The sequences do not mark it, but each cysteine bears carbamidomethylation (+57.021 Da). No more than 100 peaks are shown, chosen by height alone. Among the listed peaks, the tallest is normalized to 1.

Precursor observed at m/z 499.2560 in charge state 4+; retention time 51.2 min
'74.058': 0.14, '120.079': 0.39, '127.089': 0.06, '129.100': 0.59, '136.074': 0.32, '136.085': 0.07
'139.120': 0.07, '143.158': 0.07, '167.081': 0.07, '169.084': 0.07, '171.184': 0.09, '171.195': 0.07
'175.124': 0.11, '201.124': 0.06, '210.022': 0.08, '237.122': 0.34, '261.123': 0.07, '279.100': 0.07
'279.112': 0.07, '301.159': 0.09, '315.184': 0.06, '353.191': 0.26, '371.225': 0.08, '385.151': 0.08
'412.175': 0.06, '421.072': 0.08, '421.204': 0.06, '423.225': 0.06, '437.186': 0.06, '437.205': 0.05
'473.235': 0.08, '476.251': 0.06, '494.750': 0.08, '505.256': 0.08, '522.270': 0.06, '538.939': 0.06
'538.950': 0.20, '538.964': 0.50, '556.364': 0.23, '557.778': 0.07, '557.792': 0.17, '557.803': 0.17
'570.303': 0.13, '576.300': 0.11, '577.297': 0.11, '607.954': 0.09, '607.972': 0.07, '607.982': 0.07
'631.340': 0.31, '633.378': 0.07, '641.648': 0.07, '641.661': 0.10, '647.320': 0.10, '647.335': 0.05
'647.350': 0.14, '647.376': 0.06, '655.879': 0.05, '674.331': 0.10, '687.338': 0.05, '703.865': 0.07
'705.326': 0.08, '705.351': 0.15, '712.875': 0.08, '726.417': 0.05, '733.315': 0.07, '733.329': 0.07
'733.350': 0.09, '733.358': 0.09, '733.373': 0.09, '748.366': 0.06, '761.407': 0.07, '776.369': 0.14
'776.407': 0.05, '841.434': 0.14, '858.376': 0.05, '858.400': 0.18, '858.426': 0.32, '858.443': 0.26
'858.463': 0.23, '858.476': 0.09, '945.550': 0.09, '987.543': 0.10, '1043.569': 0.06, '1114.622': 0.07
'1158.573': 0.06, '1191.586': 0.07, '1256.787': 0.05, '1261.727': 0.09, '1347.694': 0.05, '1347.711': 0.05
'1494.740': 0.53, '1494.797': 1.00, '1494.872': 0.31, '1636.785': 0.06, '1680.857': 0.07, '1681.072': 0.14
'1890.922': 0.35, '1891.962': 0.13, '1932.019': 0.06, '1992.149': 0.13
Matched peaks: 437.205: y3 | 647.335: y5 | 858.426: y7 | 1043.569: y9 | 522.270: y9^2 | 557.792: y10^2 | 631.340: y11^2 | 712.875: y12^2 | 1636.785: y14 | 607.972: y16^3 | 641.661: y17^3 | 473.235: b5 | 237.122: b5^2 | 733.350: b7 | 1347.694: b13 | 674.331: b13^2 | 421.204: y7-NH3^2 | 705.351: a7 | 494.750: prec-H2O^4 | 120.079: F immonium | 136.074: Y immonium
Call: ATGKDPYFAGKPNPLMMR (confidence 0.99)
PTMs: none
Elemental formula: C89H140N24O24S2
Precursor mass error: +1.8 ppm
Share of listed intensity explained: 23%
Bond coverage: 11 of 17
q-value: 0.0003
Neutral mass: 1992.995 Da

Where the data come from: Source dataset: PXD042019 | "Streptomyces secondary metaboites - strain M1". Biological source: Streptomyces globisporus. Sample details: strain: M1 (rhizosphere isolate); material: mycelium (intracellular proteins); time: 3 days; extract: tryptic/Lys-C peptides of TCA-precipitated protein. Proteolysis: trypsin. Data were collected on TripleTOF 5600.